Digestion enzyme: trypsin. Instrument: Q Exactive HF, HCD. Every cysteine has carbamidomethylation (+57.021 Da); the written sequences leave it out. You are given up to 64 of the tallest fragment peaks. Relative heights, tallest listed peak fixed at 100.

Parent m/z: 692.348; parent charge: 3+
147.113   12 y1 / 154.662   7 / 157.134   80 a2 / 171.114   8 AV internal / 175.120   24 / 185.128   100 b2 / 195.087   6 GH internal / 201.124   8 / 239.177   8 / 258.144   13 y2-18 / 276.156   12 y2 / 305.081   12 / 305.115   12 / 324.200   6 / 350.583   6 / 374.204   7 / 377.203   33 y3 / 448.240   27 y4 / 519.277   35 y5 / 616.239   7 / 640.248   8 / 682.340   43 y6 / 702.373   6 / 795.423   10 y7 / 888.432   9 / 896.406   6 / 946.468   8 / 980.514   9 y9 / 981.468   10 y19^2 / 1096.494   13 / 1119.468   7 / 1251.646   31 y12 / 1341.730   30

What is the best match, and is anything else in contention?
{"IAVEGCGHGTLNAIYAATEK": "99%"}